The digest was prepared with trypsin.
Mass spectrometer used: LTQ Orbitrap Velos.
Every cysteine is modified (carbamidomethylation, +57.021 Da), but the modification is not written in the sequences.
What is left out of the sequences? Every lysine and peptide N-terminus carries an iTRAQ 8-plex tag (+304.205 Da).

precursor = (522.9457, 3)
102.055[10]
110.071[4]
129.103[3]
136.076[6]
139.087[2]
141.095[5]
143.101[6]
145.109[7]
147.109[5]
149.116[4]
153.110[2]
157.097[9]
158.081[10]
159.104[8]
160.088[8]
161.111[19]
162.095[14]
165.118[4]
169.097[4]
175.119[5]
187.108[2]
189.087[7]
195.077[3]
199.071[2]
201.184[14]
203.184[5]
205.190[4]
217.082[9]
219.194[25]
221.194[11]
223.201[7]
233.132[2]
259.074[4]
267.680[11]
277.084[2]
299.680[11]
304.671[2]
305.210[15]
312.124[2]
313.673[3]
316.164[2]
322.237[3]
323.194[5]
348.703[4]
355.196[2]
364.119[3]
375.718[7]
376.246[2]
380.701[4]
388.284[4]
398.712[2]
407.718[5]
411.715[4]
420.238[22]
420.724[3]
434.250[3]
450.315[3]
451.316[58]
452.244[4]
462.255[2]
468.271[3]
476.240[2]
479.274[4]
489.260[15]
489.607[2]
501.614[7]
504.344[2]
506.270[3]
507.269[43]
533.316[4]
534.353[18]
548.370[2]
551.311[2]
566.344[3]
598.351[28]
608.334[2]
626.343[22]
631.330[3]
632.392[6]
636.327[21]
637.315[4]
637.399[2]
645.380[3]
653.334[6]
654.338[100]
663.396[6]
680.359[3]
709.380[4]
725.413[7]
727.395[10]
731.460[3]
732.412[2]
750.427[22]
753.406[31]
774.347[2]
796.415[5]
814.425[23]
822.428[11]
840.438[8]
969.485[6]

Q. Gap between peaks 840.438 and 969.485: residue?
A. The step is 129.047; glutamate (E) has residue mass 129.043 and matches it.

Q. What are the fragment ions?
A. 654.338 [b3+], 451.316 [y1+], 507.269 [b2+], 753.406 [b4+], 598.351 [y2+], 814.425 [y4+], 420.238 [b1+], 626.343 [a3+], 750.427 [y4-CH4SO+], 636.327 [b3-H2O+], 534.353 [y2-CH4SO+], 305.210 [cleaved tag], 489.260 [b2-H2O+], 822.428 [b5-H2O+], 267.680 [y2-CH4SO++], 299.680 [y2++], 102.055 [immonium E], 727.395 [y3+], 217.082 [SE internal], 840.438 [b5+], 725.413 [a4+], 189.087 [SE-CO internal], 375.718 [y4-CH4SO++], 501.614 [p-CH4SO+++], 663.396 [y3-CH4SO+], 969.485 [b6+], 796.415 [y4-H2O+], 407.718 [y4++], 709.380 [y3-H2O+], 479.274 [a2+], 259.074 [EM[Oxidation]-H2O internal], 169.097 [VS-H2O internal], 364.119 [SEM[Oxidation] internal], 187.108 [VS internal], 277.084 [EM[Oxidation] internal], 199.071 [SE-H2O internal], 355.196 [y3-H2O++], 398.712 [y4-H2O++]

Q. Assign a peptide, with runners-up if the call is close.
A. DSFVSEM[Oxidation]K
Conf.: 0.99

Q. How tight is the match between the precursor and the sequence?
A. We calculate m/z 522.9480, so the error is -4.3 ppm.

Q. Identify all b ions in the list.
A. b1, b2, b3, b4, b5 and b6.